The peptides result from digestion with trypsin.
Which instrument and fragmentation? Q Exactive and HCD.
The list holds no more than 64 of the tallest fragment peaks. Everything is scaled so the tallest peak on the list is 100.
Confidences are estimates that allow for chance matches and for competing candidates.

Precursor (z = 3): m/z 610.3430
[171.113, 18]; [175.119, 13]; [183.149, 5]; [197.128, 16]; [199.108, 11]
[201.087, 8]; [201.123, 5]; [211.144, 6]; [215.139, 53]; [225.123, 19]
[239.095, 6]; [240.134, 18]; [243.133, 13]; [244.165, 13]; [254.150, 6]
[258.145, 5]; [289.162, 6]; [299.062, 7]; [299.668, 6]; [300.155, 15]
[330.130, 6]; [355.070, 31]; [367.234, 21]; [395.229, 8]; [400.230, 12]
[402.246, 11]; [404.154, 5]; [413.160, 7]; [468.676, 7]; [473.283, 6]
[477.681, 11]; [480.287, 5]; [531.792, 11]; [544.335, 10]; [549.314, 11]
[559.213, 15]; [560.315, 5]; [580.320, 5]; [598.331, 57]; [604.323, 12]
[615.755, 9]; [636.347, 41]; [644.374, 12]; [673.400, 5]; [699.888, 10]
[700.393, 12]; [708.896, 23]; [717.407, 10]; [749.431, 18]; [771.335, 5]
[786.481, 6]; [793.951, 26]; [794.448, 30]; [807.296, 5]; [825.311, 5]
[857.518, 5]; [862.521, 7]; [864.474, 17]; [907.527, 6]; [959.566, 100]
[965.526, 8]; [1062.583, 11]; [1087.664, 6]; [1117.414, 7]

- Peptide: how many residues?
  16 residues.

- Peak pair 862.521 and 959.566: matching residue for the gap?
  The residue mass of proline (P) is 97.053, which matches the gap of 97.045.

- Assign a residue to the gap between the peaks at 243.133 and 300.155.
  Here the gap is 57.022, a match for glycine (G) with its residue mass of 57.021.

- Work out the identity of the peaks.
  LG internal = 171.113, y1 = 175.119, PL-CO internal = 183.149, EA internal = 201.087, IS internal = 201.123, PL internal = 211.144, a2 = 215.139, b2-H2O = 225.123, EK-H2O internal = 240.134, b2 = 243.133, EK internal = 258.145, y2 = 289.162, b3 = 300.155, EAE internal = 330.130, b4-H2O = 395.229, y3 = 402.246, y8++ = 480.287, b10-H2O++ = 531.792, y9++ = 544.335, y4 = 549.314, y5 = 636.347, y11++ = 644.374, y12-H2O++ = 699.888, y12-H2O++ iso1 = 700.393, y12++ = 708.896, y6 = 749.431, y14++ = 793.951, y14++ iso1 = 794.448, y7 = 862.521, y8 = 959.566, b10-H2O = 1062.583, y9 = 1087.664

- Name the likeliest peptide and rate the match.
  ELGIEAEKPLISFINR
Probability: 0.99
Other contenders: n/a
Probably co-isolated: GVPTFLMALNR (2+, m/z 609.84): b3 = 254.150, y4 = 473.283, y5 = 604.323, y6 = 717.407, y7 = 864.474, y8 = 965.526